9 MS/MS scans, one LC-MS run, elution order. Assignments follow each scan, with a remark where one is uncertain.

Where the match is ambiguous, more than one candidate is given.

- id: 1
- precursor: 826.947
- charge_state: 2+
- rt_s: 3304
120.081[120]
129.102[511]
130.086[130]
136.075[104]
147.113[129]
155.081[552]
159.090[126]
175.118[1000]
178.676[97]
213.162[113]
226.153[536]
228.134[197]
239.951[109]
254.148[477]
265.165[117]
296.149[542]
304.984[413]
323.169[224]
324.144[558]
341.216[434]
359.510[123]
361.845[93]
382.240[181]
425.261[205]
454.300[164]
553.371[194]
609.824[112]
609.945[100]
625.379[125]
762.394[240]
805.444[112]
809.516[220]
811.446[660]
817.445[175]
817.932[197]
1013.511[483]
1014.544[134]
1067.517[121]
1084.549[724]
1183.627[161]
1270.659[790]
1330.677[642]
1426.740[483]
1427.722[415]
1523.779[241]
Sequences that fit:
* KPGVSVASDWSIHLR via the M+1 peak (very strong, 99%)
Theoretical neutral mass: 1650.8842 Da
Protein: Neutral alpha-glucosidase AB (Ganab, Q8BHN3)
Location: 930-944
Ions assigned: 155.081 = internal-PG, 159.090 = Imm-W, 175.118 = y1, 226.153 = b2, 254.148 = internal-PGV, 265.165 = b3-H2O, 382.240 = b4, 425.261 = y3, 625.379 = y5, 762.394 = y14^2, 811.446 = y6, 817.445 = p-H2O^2, 817.932 = p-NH3^2, 1013.511 = y8, 1067.517 = y9-NH3, 1084.549 = y9, 1183.627 = y10, 1270.659 = y11, 1426.740 = y13, 1523.779 = y14

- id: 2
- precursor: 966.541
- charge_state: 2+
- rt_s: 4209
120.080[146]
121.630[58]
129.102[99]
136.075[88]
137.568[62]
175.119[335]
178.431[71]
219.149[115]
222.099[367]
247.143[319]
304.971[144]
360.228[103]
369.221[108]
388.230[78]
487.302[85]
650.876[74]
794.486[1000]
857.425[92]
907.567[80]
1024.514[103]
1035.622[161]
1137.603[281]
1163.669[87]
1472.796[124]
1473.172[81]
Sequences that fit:
* FVLVGDHQQLPPLVVNR via the M+1 peak (very strong, 99%)
Theoretical neutral mass: 1930.0789 Da
Protein: DNA replication ATP-dependent helicase/nuclease DNA2 (Dna2, Q6ZQJ5)
Location: 783-799
Ions assigned: 120.080 = Imm-F, 175.119 = y1, 219.149 = a2, 247.143 = b2, 360.228 = b3, 388.230 = y3, 487.302 = y4, 650.876 = y11^2, 794.486 = y7, 907.567 = y8, 1024.514 = b9, 1035.622 = y9, 1137.603 = b10, 1163.669 = y10, 1472.796 = y13

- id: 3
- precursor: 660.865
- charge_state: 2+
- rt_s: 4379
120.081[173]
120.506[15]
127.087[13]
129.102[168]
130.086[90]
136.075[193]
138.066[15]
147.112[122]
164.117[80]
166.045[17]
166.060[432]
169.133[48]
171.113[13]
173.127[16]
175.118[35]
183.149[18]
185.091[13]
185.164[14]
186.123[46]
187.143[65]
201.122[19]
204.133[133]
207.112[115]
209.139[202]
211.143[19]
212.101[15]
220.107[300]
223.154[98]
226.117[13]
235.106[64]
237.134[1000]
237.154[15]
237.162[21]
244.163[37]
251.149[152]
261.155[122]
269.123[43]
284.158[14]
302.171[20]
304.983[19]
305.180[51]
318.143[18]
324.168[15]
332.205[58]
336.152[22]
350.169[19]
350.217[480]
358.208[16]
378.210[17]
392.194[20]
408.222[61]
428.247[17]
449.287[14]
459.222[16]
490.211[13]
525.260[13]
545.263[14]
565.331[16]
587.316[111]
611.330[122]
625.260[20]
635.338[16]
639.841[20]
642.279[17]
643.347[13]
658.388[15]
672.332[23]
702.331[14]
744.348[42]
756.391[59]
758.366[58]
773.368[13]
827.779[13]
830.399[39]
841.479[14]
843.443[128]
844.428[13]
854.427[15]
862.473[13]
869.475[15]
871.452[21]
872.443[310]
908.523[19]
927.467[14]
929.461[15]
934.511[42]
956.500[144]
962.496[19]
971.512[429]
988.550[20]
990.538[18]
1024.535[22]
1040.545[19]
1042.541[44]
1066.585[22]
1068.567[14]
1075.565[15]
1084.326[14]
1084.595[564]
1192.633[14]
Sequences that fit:
* VHLVGIDIFTGK with a sodium ion in place of a proton (+21.982 Da) (unlocalised) (strong, 90%)
Ions assigned: 120.081 = Imm-F, 129.102 = y1-H2O, 130.086 = y1-NH3, 147.112 = y1, 171.113 = internal-GI, 186.123 = y2-H2O, 204.133 = y2, 209.139 = a2, 223.154 = internal-HL-CO, 237.134 = b2, 251.149 = internal-HL, 305.180 = y3, 332.205 = b3-H2O, 350.217 = b3, 449.287 = b4, 565.331 = y5, 611.330 = y11^2, 756.391 = b7, 854.427 = y8-H2O, 869.475 = b8, 872.443 = y8, 971.512 = y9, 1066.585 = y10-H2O, 1084.595 = y10

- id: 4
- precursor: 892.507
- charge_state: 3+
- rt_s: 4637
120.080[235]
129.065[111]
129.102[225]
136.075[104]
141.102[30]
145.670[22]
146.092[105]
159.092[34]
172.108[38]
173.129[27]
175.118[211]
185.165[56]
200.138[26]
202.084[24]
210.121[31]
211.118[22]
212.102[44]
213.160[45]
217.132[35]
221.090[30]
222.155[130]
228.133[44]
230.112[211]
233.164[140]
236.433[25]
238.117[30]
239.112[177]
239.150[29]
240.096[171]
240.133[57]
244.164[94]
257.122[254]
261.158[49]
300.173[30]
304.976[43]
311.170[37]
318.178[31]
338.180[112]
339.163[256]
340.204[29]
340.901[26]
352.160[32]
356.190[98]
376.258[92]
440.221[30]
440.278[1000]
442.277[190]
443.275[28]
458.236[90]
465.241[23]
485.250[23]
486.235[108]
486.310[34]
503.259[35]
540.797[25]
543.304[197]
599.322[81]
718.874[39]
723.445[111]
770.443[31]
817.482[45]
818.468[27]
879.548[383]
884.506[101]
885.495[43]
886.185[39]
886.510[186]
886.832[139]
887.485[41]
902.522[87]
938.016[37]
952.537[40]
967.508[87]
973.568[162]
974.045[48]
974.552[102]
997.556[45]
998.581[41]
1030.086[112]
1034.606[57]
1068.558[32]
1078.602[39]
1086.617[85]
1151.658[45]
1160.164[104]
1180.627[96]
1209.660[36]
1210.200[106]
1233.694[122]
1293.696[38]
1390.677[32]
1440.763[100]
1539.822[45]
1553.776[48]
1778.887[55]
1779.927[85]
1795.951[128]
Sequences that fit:
* QQVFILAATNRPDIIDPAILRPGR via the M+1 peak (strong, 90%)
Theoretical neutral mass: 2673.5079 Da
Protein: Nuclear valosin-containing protein-like (Nvl, Q9DBY8)
Location: 715-738
Ions assigned: 120.080 = Imm-F, 175.118 = y1, 200.138 = internal-QV-CO, 228.133 = internal-QV, 233.164 = internal-FI-CO, 239.112 = b2-H2O, 240.096 = b2-NH3, 257.122 = b2, 261.158 = internal-FI, 338.180 = b3-H2O, 339.163 = b3-NH3, 356.190 = b3, 440.278 = y8^2, 485.250 = b4-H2O, 486.235 = b4-NH3, 503.259 = b4, 599.322 = b5-NH3, 718.874 = b13-H2O^2, 879.548 = y8, 938.016 = y17^2, 1030.086 = y19^2, 1086.617 = y20^2, 1151.658 = y21-NH3^2, 1160.164 = y21^2, 1795.951 = b16

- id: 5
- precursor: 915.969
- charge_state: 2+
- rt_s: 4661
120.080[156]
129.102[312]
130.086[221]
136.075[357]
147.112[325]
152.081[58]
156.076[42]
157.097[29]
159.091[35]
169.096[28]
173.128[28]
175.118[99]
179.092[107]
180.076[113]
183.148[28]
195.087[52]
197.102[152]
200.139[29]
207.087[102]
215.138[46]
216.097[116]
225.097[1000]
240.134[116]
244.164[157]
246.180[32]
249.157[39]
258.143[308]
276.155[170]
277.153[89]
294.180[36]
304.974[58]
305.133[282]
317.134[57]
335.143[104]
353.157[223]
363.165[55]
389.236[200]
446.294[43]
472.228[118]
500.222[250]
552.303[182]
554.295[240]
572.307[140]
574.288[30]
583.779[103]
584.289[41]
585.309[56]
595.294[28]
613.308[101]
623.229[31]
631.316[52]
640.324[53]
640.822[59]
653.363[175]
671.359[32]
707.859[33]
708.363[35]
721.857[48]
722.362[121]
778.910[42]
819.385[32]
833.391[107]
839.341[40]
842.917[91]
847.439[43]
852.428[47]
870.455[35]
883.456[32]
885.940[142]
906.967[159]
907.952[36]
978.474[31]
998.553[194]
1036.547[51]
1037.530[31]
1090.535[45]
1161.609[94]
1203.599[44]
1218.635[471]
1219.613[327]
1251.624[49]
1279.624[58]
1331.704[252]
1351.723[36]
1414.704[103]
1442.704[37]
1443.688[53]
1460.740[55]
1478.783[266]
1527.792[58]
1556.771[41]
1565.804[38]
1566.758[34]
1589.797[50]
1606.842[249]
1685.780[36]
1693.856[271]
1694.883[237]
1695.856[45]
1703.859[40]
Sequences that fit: unknown

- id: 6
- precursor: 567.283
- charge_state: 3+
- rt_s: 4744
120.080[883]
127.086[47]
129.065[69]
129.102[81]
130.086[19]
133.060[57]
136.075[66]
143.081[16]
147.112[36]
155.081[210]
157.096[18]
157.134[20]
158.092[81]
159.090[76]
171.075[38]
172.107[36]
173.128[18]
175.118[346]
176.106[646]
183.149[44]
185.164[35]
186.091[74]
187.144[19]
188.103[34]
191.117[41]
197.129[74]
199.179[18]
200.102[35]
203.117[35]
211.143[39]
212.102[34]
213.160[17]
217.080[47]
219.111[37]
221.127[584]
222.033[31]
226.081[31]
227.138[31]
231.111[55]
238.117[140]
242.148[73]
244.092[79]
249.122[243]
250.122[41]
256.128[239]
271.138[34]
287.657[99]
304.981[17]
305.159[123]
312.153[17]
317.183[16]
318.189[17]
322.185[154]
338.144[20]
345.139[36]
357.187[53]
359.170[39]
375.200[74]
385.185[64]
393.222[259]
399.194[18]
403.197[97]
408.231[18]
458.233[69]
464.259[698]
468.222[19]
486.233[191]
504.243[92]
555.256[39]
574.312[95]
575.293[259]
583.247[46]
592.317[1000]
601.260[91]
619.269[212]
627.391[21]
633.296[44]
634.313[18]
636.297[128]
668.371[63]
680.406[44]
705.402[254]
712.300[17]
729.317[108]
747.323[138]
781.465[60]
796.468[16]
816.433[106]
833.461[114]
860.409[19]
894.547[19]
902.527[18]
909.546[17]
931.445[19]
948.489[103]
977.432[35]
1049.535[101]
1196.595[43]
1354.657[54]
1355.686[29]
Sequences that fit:
* FTPGTFTN[Deamidated]QIQAAFR (very strong, 99%)
Theoretical neutral mass: 1698.8366 Da
Protein: Small ribosomal subunit protein uS2 (Rpsa, P14206)
Location: 103-117
Ions assigned: 120.080 = Imm-F, 127.086 = internal-PG-CO, 143.081 = internal-AA, 155.081 = internal-PG, 158.092 = y1-NH3, 172.107 = internal-QA-CO, 175.118 = y1, 191.117 = internal-AF-CO, 200.102 = internal-QA, 217.080 = internal-TN[Deamidated], 219.111 = internal-AF, 221.127 = a2, 231.111 = b2-H2O, 238.117 = internal-TPG-H2O, 242.148 = internal-QI, 244.092 = internal-N[Deamidated]Q, 249.122 = b2, 256.128 = internal-TPG, 271.138 = internal-QAA, 305.159 = y2-NH3, 322.185 = y2, 345.139 = internal-TN[Deamidated]Q, 375.200 = a4, 385.185 = b4-H2O, 393.222 = y3, 403.197 = b4, 464.259 = y4, 486.233 = b5-H2O, 504.243 = b5, 575.293 = y5-NH3, 592.317 = y5, 619.269 = internal-PGTFTN[Deamidated], 633.296 = b6-H2O, 705.402 = y6, 816.433 = y7-NH3, 833.461 = y7, 948.489 = y8, 977.432 = b9-H2O, 1049.535 = y9, 1196.595 = y10, 1354.657 = y12

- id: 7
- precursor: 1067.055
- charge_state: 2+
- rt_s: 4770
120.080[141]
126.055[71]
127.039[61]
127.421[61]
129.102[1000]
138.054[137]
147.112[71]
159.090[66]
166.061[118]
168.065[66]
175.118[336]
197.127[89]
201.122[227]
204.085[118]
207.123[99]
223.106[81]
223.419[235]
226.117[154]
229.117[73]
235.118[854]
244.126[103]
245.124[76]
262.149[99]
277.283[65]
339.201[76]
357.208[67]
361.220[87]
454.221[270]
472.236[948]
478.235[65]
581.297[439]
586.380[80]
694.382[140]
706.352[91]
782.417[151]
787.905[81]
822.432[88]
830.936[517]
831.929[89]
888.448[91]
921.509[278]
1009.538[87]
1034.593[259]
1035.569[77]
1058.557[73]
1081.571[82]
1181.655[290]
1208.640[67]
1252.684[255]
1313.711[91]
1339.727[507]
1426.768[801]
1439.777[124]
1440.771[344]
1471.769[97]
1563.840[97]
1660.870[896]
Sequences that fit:
* DLKDPHSSAFLNLIGYVSR via the M+1 peak (very strong, 99%)
Theoretical neutral mass: 2131.1062 Da
Protein: Biliverdin reductase A (Blvra, Q9CY64)
Location: 26-44
Ions assigned: 120.080 = Imm-F, 175.118 = y1, 201.122 = a2, 207.123 = internal-PH-CO, 229.117 = b2, 235.118 = internal-PH, 244.126 = internal-KD, 245.124 = y2-NH3, 262.149 = y2, 339.201 = b3-H2O, 357.208 = b3, 361.220 = y3, 454.221 = b4-H2O, 472.236 = b4, 478.235 = internal-KDPH, 581.297 = y5, 694.382 = y6, 706.352 = b6, 782.417 = y14^2, 822.432 = y15-NH3^2, 830.936 = y15^2, 888.448 = y16^2, 921.509 = y8, 1034.593 = y9, 1181.655 = y10, 1252.684 = y11, 1339.727 = y12, 1426.768 = y13, 1563.840 = y14, 1660.870 = y15

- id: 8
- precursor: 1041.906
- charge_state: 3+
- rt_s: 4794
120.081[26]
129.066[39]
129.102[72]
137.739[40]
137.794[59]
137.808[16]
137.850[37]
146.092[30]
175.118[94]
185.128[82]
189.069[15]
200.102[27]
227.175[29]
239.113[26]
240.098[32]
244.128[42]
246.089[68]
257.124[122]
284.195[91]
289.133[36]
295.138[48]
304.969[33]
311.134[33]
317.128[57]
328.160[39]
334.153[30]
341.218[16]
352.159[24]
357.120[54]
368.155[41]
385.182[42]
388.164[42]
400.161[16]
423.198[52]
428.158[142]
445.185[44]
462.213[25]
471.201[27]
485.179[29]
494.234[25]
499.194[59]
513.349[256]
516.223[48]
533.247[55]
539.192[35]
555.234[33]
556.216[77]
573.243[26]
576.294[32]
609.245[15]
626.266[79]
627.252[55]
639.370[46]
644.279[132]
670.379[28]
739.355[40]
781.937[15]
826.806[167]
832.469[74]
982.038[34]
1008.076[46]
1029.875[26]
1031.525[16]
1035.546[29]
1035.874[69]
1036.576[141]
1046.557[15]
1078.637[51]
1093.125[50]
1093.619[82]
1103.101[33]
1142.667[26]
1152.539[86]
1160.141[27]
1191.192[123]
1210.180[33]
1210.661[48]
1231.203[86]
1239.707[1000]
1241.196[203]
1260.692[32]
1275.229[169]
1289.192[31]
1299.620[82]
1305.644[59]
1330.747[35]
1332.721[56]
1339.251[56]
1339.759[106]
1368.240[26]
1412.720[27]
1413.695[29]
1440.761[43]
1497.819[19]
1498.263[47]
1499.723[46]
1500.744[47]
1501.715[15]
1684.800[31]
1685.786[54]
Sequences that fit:
* GMGAQQAPPVLGPILEEQARPPQNLLQLR via the M+2 peak (strong, 90%)
Theoretical neutral mass: 3120.6866 Da
Protein: Mediator of RNA polymerase II transcription subunit 25 (Med25, Q8VCB2)
Location: 557-585
Ions assigned: 129.066 = internal-GA, 175.118 = y1, 189.069 = b2, 200.102 = internal-AQ, 227.175 = internal-IL, 246.089 = b3, 257.124 = internal-QQ, 289.133 = a4, 317.128 = b4, 328.160 = internal-AQQ, 341.218 = internal-NLL, 385.182 = internal-GAQQ, 388.164 = internal-MGAQ, 428.158 = b5-NH3, 445.185 = b5, 555.234 = b6-H2O, 556.216 = b6-NH3, 573.243 = b6, 626.266 = b7-H2O, 627.252 = b7-NH3, 644.279 = b7, 781.937 = y13^2, 1008.076 = y17^2, 1035.546 = p-NH3^3, 1035.874 = p-NH3^3 iso1, 1036.576 = y18^2, 1078.637 = y9, 1093.125 = y19^2, 1093.619 = y19^2 iso1, 1142.667 = y20^2, 1191.192 = y21^2, 1231.203 = y22-NH3^2, 1239.707 = y22^2, 1275.229 = y23^2, 1330.747 = y24-NH3^2, 1339.251 = y24^2, 1339.759 = y24^2 iso1

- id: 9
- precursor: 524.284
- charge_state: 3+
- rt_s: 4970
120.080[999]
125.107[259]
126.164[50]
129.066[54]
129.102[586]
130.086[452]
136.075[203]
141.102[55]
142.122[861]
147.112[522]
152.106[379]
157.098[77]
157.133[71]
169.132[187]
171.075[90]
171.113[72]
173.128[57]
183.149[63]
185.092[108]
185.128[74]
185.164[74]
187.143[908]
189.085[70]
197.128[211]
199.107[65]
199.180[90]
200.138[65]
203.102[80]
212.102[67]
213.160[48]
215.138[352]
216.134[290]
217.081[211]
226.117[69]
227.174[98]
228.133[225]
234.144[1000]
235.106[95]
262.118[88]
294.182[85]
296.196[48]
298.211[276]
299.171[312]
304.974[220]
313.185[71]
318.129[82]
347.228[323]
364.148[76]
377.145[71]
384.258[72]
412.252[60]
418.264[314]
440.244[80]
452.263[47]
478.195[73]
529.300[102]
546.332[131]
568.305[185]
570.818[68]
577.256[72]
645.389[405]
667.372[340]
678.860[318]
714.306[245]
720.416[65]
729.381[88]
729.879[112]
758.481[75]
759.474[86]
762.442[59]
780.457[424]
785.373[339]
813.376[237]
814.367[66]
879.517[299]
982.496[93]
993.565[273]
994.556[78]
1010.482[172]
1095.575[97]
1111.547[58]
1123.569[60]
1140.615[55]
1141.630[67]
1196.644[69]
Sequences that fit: none found

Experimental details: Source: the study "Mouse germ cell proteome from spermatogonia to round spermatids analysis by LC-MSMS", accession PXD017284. Sample organism: Mus musculus. Lysis in urea/thiourea/SDS buffer, DTT reduction, IAM alkylation, trypsin digestion; high-pH reversed-phase fractionation into five fractions; Ultimate 3000 nanoLC with Q Exactive HF data-dependent MS/MS. Conditions of this sample: material: male germ cells; fraction: fraction 5. Enzyme: trypsin. Acquired on Q Exactive HF with HCD.